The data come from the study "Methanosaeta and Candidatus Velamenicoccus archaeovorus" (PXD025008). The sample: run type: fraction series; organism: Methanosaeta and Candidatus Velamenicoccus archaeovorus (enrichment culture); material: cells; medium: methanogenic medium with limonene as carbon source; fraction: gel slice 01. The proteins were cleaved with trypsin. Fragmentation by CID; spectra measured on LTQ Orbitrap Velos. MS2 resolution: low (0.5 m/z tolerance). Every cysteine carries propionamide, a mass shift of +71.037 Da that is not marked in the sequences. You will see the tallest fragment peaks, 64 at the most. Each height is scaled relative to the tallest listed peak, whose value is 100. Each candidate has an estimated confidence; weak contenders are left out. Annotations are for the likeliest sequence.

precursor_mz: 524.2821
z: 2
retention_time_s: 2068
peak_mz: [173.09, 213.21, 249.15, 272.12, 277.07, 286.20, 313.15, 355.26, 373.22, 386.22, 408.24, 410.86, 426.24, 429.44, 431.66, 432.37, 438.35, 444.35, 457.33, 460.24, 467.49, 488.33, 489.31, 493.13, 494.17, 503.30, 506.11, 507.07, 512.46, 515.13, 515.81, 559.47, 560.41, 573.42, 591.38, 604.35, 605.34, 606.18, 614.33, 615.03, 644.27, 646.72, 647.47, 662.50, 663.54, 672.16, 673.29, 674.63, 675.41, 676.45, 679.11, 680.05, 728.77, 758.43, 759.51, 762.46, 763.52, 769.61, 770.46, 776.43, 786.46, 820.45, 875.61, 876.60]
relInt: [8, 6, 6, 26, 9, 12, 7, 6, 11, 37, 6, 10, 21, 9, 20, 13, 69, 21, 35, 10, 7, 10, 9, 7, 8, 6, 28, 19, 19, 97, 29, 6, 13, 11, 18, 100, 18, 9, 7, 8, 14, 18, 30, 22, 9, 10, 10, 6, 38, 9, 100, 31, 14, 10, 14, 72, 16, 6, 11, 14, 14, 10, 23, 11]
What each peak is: y(2) (272.12), y(3) (386.22), y(4) (457.33), y(5) (604.35), y(6) (675.41), y(7) (762.46), y(8) (875.61), y(8)²⁺ (438.35), b(2) (173.09), b(3) (286.20), b(4) (373.22), b(5) (444.35), b(6) (591.38), b(7) (662.50), b(8) (776.43), b(4)-H2O (355.26), b(5)-H2O (426.24), b(6)-H2O (573.42), b(8)-H2O (758.43), b(8)-NH3 (759.51), prec-H2O²⁺ (515.13), y(5) iso1 (605.34), b(7) iso1 (663.54), y(6) iso1 (676.45), y(7) iso1 (763.52), y(8) iso1 (876.60)
Likeliest peptide: TALSAFANPR
Match confidence: confident
Runners-up: none
Calculated monoisotopic mass: 1046.5509 Da | Matched intensity: 57% | Bonds covered: 7 of 9 | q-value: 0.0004